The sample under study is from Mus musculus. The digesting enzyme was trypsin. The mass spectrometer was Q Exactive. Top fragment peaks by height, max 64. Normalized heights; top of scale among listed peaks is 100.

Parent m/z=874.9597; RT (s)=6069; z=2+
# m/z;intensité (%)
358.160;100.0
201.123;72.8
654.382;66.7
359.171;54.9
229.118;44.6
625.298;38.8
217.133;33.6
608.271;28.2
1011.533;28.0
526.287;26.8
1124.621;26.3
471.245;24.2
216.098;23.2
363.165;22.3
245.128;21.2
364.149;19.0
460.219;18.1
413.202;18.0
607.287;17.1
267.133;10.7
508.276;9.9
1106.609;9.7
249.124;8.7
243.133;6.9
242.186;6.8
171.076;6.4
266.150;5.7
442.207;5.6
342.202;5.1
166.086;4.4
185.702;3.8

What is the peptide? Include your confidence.
1. DIEIKPSVELPFNTF	firm, 99%

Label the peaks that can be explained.
166.086 [y1], 267.133 [y2], 625.298 [y5], 229.118 [b2], 358.160 [b3], 471.245 [b4], 1011.533 [b9], 1124.621 [b10], 249.124 [y2-H2O], 363.165 [y3-H2O], 364.149 [y3-NH3], 607.287 [y5-H2O], 608.271 [y5-NH3], 1106.609 [b10-H2O], 201.123 [a2], 216.098 [internal-NT], 217.133 [internal-PF-CO], 242.186 [internal-IK], 243.133 [internal-IE], 245.128 [internal-PF], 342.202 [internal-VEL], 359.171 [internal-PFN], 413.202 [internal-PSVE], 460.219 [internal-PFNT], 526.287 [internal-PSVEL]